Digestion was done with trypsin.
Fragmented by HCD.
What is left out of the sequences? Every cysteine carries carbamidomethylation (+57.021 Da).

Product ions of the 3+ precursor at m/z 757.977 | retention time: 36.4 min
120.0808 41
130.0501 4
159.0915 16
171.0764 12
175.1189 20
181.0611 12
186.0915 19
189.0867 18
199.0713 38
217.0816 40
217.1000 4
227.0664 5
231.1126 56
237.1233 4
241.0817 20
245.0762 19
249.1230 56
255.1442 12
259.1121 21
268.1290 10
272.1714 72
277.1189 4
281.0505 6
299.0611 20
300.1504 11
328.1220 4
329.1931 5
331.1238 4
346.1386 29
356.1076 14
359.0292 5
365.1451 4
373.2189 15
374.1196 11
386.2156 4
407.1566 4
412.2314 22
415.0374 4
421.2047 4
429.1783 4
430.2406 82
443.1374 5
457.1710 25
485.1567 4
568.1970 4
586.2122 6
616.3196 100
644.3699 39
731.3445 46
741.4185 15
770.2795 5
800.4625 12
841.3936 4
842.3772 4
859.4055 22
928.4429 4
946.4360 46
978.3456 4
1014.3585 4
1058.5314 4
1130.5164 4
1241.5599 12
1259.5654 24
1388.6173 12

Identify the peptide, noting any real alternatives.
EFSEEDEEETTSQDWGTPR, probability 0.99

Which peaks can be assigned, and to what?
616.3196: y5, 430.2406: y4, 272.1714: y2, 249.1230: a2, 731.3445: y6, 946.4360: y8, 120.0808: imm F, 217.0816: int SE, 199.0713: int SE-18, 346.1386: b3-18, 1259.5654: y11-18, 859.4055: y7, 412.2314: y4-18, 175.1189: y1, 245.0762: int ED, 189.0867: int TS, 159.0915: imm W, 373.2189: y3, 356.1076: int EED-18, 171.0764: int TS-18, 255.1442: y2-17, 1388.6173: y12-18, 300.1504: y5-17(2+), 374.1196: int EED, 227.0664: int ED-18, 842.3772: y7-17, 841.3936: y7-18, 277.1189: b2, 421.2047: y7-18(2+), 1130.5164: y10-18, 331.1238: int SQD